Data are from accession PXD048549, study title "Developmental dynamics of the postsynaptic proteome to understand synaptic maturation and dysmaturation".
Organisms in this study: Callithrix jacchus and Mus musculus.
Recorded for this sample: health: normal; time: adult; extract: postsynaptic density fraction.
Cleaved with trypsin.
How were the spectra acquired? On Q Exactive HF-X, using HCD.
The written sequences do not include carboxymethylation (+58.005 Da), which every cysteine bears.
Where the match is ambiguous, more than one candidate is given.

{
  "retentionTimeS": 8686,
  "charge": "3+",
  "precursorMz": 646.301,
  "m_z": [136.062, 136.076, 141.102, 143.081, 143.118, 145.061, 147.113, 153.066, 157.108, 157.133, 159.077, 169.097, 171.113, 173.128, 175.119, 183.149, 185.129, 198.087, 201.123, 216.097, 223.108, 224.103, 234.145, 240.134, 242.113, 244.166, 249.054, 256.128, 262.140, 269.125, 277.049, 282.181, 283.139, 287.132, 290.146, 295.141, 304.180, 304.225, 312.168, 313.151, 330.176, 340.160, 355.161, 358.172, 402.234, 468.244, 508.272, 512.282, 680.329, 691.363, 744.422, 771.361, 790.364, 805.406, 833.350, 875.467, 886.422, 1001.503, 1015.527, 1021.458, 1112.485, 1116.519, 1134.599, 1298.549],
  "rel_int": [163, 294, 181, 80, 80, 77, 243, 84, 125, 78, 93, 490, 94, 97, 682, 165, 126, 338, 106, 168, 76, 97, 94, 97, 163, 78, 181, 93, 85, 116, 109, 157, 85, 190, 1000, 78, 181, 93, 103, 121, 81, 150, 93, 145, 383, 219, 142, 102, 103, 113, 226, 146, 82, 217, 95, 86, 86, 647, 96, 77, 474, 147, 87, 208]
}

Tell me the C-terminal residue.
Lysine, K.

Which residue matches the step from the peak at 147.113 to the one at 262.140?
The distance between the peaks is 115.027, which fits the residue mass of aspartate (D), 115.027.

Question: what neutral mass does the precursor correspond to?
1935.881 Da, obtained as 3 × (m/z − 1.00728).

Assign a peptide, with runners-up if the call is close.
- GSAAAPAIGEPEDGSDLHDK (prob. 99%)

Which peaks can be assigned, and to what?
y10 1112.485, b3-H2O 198.087, y1 147.113, internal PAIGE 468.244, y12 1298.549, b4 287.132, b3 216.097, internal PAI 282.181, b5-H2O 340.160, y7 771.361, b5 358.172, b4-H2O 269.125, y4 512.282, internal AAP 240.134, y2 262.140, y15++ 790.364, a5 330.176, b2 145.061